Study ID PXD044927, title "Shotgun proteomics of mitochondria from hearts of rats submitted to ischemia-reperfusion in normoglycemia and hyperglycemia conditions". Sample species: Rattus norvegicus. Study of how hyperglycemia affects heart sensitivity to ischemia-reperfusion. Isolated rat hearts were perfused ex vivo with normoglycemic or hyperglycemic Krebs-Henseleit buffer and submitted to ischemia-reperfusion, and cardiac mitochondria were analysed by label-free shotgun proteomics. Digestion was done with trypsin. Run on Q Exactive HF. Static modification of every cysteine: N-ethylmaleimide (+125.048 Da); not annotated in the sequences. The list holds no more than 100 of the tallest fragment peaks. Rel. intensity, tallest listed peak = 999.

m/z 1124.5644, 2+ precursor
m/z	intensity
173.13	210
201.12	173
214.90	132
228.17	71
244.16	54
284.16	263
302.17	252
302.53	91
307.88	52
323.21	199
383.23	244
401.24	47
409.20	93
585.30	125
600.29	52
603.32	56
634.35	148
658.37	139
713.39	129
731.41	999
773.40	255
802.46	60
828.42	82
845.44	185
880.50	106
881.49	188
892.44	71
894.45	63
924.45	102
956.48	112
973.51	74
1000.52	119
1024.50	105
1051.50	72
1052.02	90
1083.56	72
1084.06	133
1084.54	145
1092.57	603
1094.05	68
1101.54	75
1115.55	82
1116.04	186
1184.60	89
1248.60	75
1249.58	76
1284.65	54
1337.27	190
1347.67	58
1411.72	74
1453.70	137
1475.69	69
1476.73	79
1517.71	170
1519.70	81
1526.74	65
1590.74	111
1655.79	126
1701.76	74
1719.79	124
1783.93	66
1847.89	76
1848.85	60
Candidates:
#1 TVTVKEDQVM[+15.9949]QQNPPKFDK | 99%
Modifications: oxidation on M10
Explained intensity: 69%
Cleavages seen: 15 of 18
Residues the ladder does not order: T1-V2, P15-K16, F17-D18
Explained peaks:
173.13	a2
201.12	b2
228.17	int(VK)
284.16	b3-18
302.17	b3
323.21	int(PPK)
383.23	b4-18
401.24	b4
409.20	y3
585.30	int(PPKFD)
634.35	y5
658.37	b6
713.39	y6-18
731.41	y6
773.40	b7
828.42	y7-17
845.44	y7
924.45	y15(2+)
956.48	y8-17
973.51	y8
1000.52	b9
1024.50	y17(2+)
1051.50	b18(2+)
1083.56	y9-18
1084.54	y9-17
1101.54	y9
1115.55	precursor-18(2+)
1116.04	precursor-17(2+)
1184.60	y10-64
1248.60	y10
1347.67	y11
1411.72	y12-64
1517.71	b13
1526.74	y13-64
1590.74	y13
1655.79	y14-64
1701.76	y14-18
1719.79	y14
1847.89	y15